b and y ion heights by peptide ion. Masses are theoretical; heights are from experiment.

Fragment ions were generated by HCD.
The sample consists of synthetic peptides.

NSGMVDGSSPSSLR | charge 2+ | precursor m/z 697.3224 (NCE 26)
175.119	3	y1
202.082	28	b2
259.104	41	b3
288.203	1	y2
375.235	2	y3
390.144	32	b4
462.267	1	y4
489.213	12	b5
502.754	3	y10^2+
559.320	21	y5
568.274	1	y11^2+
596.785	2	y12^2+
604.240	5	b6
640.301	3	y13^2+
646.352	20	y6
661.261	1	b7
733.384	10	y7
748.293	2	b8
790.405	43	y8
835.325	1	b9
905.432	100	y9
1004.501	63	y10
1135.541	10	y11
1192.563	15	y12

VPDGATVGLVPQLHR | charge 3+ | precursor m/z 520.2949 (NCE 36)
175.119	23	y1
197.128	10	b2
325.690	30	y5^2+
425.262	10	y3
541.262	7	b6
553.320	17	y4
650.373	100	y5
697.352	14	b8
862.526	7	y7
919.547	14	y8

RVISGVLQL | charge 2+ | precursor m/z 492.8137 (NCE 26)
132.102	9	y1
260.160	16	y2
306.695	6	b6^2+
363.237	15	b7^2+
369.261	3	b3
373.245	5	y3
427.266	2	b8^2+
456.293	1	b4
513.314	9	b5
612.383	100	b6
725.467	68	b7
853.525	20	b8

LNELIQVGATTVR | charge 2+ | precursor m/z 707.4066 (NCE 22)
175.119	5	y1
228.134	19	b2
274.187	4	y2
357.177	39	b3
375.235	6	y3
470.261	46	b4
476.283	13	y4
547.320	14	y5
583.345	34	b5
593.843	9	y11^2+
604.341	89	y6
650.865	4	y12^2+
703.410	46	y7
711.404	17	b6
810.472	28	b7
831.468	100	y8
867.493	8	b8
938.531	6	b9
944.552	61	y9
1057.636	21	y10
1186.679	12	y11

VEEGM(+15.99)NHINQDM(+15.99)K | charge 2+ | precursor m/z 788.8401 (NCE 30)
147.113	9	y1
229.118	29	b2
294.148	100	y2
409.175	12	y3
537.234	7	y4
610.263	29	y10^2+
651.277	37	y5
674.785	35	y11^2+
739.306	28	y12^2+
764.361	10	y6
813.320	25	b7
926.404	30	b8
1015.463	12	y8
1040.447	8	b9
1168.505	9	b10
1219.519	22	y10
1283.532	41	b11

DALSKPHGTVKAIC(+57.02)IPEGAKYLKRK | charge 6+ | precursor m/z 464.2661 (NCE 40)
147.113	18	y1
187.071	68	b2
300.155	11	b3
303.214	29	y2
354.232	17	y5^2+
387.187	6	b4
402.559	6	b12^3+
418.279	27	y6^2+
431.309	28	y3
482.309	42	y8^2+
488.278	6	y12^3+
544.393	53	y4
546.830	33	y9^2+
567.817	8	b11^2+
595.356	100	y10^2+
707.456	89	y5
906.588	8	y7
963.610	35	y8
1092.652	16	y9
1189.705	24	y10

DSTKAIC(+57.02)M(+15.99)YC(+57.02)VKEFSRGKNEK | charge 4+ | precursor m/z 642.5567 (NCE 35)
147.113	100	y1
203.066	43	b2
276.155	14	y2
388.684	15	b7^2+
390.198	25	y3
432.209	14	b4
483.262	23	y8^2+
494.589	13	y12^3+
503.246	45	b5
547.783	45	y9^2+
548.944	6	y13^3+
575.315	13	y5
611.831	85	y10^2+
616.330	49	b6
651.299	45	y15^3+
661.365	68	y11^2+
688.994	16	y16^3+
712.673	36	y17^3+
741.380	96	y12^2+
755.371	28	y18^3+
776.361	24	b7
789.054	15	y19^3+
818.448	13	y7
822.912	75	y13^2+
896.429	23	y14^2+
923.396	11	b8
965.516	24	y8
976.445	30	y15^2+
1068.505	11	y17^2+
1094.559	33	y9
1222.654	16	y10